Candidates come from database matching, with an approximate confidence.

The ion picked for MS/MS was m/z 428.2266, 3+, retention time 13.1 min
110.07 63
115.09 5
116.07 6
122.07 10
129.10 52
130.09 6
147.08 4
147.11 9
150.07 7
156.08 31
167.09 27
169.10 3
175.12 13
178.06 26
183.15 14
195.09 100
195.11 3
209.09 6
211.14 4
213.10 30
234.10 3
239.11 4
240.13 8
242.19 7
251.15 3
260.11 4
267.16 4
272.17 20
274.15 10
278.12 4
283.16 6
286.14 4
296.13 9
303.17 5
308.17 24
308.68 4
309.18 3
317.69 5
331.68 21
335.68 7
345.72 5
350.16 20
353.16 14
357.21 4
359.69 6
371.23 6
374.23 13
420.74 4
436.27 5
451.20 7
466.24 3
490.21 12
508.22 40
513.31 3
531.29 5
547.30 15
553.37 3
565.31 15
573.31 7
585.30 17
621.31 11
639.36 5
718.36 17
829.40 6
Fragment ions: 110.07: H immonium; 156.08: y1; 167.09: a2; 183.15: internal PL-CO; 195.09: b2; 211.14: internal PL; 213.10: y2; 239.11: internal TH; 242.19: internal IK; 251.15: internal HI; 274.15: b5-H2O++; 278.12: internal GTH-H2O; 283.16: b5++; 296.13: internal GTH; 308.17: b3; 331.68: b6++; 350.16: y3; 353.16: internal GTHG; 359.69: y7++; 371.23: internal IKE; 436.27: b4; 451.20: y4; 490.21: y5-H2O; 508.22: y5; 547.30: b5-H2O; 565.31: b5; 621.31: y6; 718.36: y7; 829.40: y8-H2O
Matches:
#1 GHIKEPLGTHGH: 0.99
Precursor error: +0.1 ppm
Backbone bonds with an ion: 10 of 11
Neutral mass: 1281.658 Da
Peptide ends: one end was not made by the enzyme
Order not fixed by the main ion series: G1-H2

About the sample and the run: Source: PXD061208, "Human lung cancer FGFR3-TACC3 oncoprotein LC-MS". Taxonomy: Homo sapiens. Recorded for this sample: strain: A549; material: cell lysate immunoprecipitate; genotype: FGFR3 overexpression; extract: anti-FLAG immunoprecipitation. The sample was digested using trypsin. MS/MS on Orbitrap Exploris 480, fragmentation by HCD.